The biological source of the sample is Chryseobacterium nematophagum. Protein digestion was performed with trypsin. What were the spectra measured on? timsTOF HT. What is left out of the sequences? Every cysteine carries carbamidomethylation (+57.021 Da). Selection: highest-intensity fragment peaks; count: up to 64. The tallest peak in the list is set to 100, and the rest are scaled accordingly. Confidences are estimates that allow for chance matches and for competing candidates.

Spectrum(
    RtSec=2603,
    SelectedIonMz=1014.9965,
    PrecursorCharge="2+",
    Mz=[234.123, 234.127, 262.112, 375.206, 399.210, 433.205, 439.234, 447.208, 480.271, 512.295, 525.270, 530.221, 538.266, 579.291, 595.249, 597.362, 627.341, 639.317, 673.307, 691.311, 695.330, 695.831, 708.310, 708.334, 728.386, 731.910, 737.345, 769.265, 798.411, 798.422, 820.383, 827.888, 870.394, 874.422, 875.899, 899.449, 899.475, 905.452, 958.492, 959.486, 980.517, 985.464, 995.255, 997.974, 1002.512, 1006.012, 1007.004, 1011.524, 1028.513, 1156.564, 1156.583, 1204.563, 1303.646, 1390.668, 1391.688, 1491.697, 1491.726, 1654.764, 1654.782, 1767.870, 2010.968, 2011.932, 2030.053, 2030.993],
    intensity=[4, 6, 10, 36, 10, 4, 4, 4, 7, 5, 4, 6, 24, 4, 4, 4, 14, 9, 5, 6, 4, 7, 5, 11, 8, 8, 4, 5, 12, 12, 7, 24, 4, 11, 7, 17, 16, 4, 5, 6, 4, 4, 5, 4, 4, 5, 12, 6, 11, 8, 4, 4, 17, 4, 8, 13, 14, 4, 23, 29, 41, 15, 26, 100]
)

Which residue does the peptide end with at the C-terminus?
R (arginine).

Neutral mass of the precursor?
Computed: 2027.978 Da. Method: (m/z − 1.00728) × 2.

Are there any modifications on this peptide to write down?
The answer is no.

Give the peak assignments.
399.210 = y3 +SHR | 512.295 = y4 +I | 798.422 = y7 +ATN | 899.475 = y8 +T | 1028.513 = y9 +E | 1156.564 = y10 +Q | 1303.646 = y11 +F | 1390.668 = y12 +S | 695.831 = y12^2 | 1491.726 = y13 +T | 1654.782 = y14 +Y | 827.888 = y14^2 | 1767.870 = y15 +I | 375.206 = b3 +NFI | 538.266 = b4 +Y | 639.317 = b5 +T | 737.345 = y13-H2O^2 | 708.334 = b6-H2O | 234.123 = a2 | 525.270 = FIYT internal

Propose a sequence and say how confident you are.
NFIYTSFQETATNISHR
Probability correct: 0.99

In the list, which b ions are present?
b3, b4 and b5.

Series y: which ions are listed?
y3, y4, y7, y8, y9, y10, y11, y12, y13, y14 and y15.

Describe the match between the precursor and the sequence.
Expected m/z 1014.9923; deviation +4.1 ppm.